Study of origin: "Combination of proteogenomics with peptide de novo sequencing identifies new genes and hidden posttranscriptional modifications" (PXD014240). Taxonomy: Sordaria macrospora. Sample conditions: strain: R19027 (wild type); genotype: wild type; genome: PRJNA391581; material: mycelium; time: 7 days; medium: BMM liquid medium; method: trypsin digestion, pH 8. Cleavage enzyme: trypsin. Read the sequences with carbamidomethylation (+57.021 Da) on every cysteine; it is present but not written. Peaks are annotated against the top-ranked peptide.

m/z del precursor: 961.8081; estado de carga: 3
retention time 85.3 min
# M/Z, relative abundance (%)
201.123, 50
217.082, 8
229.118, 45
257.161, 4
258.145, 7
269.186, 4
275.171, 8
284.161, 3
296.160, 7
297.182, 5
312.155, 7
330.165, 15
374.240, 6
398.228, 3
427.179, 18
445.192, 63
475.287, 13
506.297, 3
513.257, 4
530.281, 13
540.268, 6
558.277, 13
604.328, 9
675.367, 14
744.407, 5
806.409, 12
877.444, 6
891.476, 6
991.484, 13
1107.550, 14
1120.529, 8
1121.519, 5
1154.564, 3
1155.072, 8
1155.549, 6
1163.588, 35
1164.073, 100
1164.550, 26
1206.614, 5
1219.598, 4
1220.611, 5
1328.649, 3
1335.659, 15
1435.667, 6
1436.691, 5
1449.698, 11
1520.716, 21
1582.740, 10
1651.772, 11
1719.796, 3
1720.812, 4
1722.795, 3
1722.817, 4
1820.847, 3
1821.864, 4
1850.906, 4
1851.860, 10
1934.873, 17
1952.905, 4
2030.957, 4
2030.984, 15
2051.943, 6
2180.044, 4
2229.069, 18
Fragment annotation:
ion	m/z
a2	201.123
internal TD	217.082
b2	229.118
y2-H2O	257.161
y2-NH3	258.145
y2	275.171
internal PPT	296.160
b3-H2O	312.155
b3	330.165
y3	374.240
b4-H2O	427.179
b4	445.192
y4	475.287
internal PPTPI	506.297
a5	530.281
b5-H2O	540.268
b5	558.277
y5	604.328
y6	675.367
y7	806.409
y8	877.444
y9	991.484
y10	1120.529
y21-H2O++	1154.564
y11	1219.598
y13	1435.667
y14	1582.740
y15	1719.796
y15 13C	1720.812
y16	1820.847
y16 13C	1821.864
y18	2030.984
y20	2229.069
Ranking:
#1 DITDLPPTPITHFSEVENAMAETVQK	0.99
Modified residues: none | Chemical formula: C126H199N31O44S | Monoisotopic mass: 2882.4008 Da | Mass error: +0.6 ppm | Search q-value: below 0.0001 | Taxon: Sordaria macrospora | Order taken from the database: D1-I2, P7-T8, P9-I10, S14-E15, Q25-K26